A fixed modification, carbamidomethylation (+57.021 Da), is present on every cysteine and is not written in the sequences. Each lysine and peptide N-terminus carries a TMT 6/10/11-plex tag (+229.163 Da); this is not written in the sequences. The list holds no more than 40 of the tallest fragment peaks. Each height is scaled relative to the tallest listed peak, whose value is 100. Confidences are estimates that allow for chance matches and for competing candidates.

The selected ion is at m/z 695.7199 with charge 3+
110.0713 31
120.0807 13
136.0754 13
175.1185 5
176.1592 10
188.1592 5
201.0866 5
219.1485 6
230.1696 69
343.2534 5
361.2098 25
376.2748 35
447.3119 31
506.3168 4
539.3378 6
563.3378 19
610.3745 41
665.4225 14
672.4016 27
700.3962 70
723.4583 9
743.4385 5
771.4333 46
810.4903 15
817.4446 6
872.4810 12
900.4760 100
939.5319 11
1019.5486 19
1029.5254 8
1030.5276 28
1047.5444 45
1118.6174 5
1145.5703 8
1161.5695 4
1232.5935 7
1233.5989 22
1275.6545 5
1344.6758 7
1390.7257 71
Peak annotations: y1 376.27; y2 447.31; y3 610.37; y4 723.46; y5 810.49; y6 939.53; b1 343.25; b2 506.32; b3 563.34; b4 700.40; b5 771.43; b6 900.48; b7 1047.54; b9 1275.65; b7-H2O 1029.53; b10-H2O 1344.68; a4 672.40; a5 743.44; a6 872.48; a7 1019.55; internal-AE 201.09; immonium H 110.07; immonium F 120.08; immonium Y 136.08; intact tag 230.17
Best hit: LYGHAEFVESLYAK - 99%
Modifications: only the fixed ones
Molecular formula: C93[13C]8H151N19[15N]2O26
Theoretical neutral mass: 2084.1348 Da
Error: +1.5 ppm
Matched intensity: 74%
Bonds covered: 13 of 13
Source protein: Gamma-sarcoglycan (NEMVEDRAFT_v1g246044, A7SLK0)
Location: 79-92
Species: Nematostella vectensis
Stretches of unproven order: none

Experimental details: This sample is of Nematostella vectensis origin. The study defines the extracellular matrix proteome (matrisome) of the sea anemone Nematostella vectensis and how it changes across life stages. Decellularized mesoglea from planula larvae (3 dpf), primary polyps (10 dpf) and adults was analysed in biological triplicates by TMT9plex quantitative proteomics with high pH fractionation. The sample: material: decellularized mesoglea (extracellular matrix). The sample was digested using trypsin. The experiment used Q Exactive as its mass spectrometer.